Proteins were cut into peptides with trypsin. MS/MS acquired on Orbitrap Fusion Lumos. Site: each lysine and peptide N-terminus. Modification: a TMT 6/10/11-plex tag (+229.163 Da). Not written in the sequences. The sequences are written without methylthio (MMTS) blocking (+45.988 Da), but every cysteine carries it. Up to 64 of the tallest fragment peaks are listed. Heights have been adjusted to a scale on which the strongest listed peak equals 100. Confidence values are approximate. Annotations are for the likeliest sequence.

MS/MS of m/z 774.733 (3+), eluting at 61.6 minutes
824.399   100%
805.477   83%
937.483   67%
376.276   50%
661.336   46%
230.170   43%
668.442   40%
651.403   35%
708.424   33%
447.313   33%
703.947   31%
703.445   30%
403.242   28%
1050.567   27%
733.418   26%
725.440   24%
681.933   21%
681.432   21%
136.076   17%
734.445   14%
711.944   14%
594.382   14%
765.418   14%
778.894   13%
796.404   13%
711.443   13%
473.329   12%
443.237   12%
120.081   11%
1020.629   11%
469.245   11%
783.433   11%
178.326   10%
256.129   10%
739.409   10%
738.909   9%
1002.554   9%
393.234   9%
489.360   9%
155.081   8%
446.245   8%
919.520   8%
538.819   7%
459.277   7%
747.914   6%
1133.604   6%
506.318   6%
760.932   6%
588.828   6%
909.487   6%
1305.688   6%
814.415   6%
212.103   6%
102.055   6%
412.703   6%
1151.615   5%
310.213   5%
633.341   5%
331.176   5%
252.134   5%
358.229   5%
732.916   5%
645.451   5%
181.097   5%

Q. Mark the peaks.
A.
b6	824.399
y6	805.477
b7	937.483
y1	376.276
b5	661.336
cleaved tag	230.170
y4	651.403
y5	708.424
y2	447.313
y6²⁺	403.242
b8	1050.567
imm Y	136.076
y3	594.382
a6	796.404
imm F	120.081
y8-H3PO4	1002.554
int(PG)	155.081
b2	446.245
y7	919.520
b9-H2O	1133.604
a7	909.487
b11-H3PO4	1305.688
int(NP)	212.103
b9	1151.615
a5	633.341

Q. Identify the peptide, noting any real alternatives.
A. TDSGAYILTAT[Phospho]NPGGFAK (confidence 95%)

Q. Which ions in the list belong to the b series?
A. b2, b5, b6, b7, b8 and b9.

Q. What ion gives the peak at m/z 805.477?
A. The m/z 805.477 peak is y6, meaning the last 6 residues (PGGFAK), charge 1+.

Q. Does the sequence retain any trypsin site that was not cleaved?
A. Zero missed sites.

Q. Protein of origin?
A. Titin (Ttn, A2ASS6), residues 23316 to 23333.